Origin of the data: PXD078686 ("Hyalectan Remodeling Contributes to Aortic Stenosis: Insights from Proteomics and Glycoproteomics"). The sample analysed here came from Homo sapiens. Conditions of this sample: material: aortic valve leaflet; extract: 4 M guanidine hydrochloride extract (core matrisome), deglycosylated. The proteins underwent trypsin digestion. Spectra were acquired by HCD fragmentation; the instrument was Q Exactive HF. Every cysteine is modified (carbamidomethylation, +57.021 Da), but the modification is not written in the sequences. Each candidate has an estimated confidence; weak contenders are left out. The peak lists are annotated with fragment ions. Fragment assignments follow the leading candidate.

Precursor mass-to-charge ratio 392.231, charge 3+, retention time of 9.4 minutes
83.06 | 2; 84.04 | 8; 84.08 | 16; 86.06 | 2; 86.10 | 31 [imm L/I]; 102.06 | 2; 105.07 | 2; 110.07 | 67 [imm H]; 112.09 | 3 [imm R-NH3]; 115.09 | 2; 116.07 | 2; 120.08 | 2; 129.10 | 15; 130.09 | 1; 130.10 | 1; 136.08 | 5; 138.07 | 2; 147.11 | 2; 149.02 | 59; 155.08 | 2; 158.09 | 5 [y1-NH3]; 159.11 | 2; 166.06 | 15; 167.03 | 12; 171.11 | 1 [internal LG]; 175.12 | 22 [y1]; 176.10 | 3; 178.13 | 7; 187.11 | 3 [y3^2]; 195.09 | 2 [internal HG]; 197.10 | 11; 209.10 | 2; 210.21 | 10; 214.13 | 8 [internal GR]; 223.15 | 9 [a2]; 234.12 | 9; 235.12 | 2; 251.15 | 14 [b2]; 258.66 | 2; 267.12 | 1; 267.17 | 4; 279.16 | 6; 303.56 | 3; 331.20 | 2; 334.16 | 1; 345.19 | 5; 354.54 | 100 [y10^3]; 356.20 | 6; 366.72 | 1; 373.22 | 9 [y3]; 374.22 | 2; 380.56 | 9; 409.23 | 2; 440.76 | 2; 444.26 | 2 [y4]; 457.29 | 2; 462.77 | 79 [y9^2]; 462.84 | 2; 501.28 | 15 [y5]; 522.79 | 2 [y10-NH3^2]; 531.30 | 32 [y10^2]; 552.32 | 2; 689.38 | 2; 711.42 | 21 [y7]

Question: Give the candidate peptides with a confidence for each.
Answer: LHGRPLGAPTR, probability 99%